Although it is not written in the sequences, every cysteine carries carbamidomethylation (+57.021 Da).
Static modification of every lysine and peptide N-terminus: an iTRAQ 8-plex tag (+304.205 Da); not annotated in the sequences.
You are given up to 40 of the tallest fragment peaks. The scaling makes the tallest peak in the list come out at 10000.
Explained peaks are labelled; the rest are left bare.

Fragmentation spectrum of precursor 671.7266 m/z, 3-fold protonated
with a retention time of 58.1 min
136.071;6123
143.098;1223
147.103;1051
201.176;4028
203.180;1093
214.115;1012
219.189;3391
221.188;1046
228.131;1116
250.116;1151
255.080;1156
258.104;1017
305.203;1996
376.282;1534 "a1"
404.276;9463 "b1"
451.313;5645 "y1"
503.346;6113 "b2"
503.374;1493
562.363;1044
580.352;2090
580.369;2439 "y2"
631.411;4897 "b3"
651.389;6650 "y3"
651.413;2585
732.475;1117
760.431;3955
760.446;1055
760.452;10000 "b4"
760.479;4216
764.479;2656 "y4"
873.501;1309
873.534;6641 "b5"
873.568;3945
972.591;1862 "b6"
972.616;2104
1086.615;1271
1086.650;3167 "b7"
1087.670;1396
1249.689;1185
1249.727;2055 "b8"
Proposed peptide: VVQELVNYLAEK
Conf.: 99%
PTMs: only the fixed ones
Explained intensity: 54%
Protein match: AB hydrolase-1 domain-containing protein (Ahy_B04g072242, A0A444ZMU5)
Location: 124-135
Residues the ladder does not order: none

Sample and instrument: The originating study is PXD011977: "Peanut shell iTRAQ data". Source organism: Arachis hypogaea. The sample: run type: fraction series; material: shell; extract: high-pH reversed-phase peptide fraction; itraq channels: mixed treatment conditions. Proteins were digested with trypsin. The experiment used TripleTOF 5600 as its mass spectrometer.